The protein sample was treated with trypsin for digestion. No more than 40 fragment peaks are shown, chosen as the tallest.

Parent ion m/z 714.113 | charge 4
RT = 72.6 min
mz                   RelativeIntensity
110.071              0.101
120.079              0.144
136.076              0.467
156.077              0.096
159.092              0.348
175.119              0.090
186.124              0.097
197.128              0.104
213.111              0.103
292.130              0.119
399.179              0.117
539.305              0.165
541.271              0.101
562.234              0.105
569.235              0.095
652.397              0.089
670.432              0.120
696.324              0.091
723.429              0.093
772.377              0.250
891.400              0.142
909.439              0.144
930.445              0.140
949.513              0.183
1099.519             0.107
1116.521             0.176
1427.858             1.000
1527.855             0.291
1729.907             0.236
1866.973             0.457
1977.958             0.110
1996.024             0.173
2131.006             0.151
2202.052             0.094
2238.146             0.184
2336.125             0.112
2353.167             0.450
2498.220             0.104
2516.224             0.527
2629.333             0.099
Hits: {"(pyro)-QILYDELEHSDFRPYLQALNIHR": "high"}
Mods: cyclisation to pyroglutamate on the N-terminus | Calculated monoisotopic mass: 2852.4246 Da | Share of listed intensity explained: 56% | Cleavages seen: 12 of 22
Fragment annotation: 110.071 is immonium H, 120.079 is immonium F, 136.076 is immonium Y, 175.119 is y1, 197.128 is a2, 539.305 is y4, 652.397 is y5, 723.429 is y6, 772.377 is b19³⁺, 1527.855 is y12, 1729.907 is y14, 1866.973 is y15, 1996.024 is y16, 2131.006 is b17, 2202.052 is b18, 2238.146 is y18, 2336.125 is y19-NH3, 2353.167 is y19, 2498.220 is y20-H2O, 2516.224 is y20, 2629.333 is y21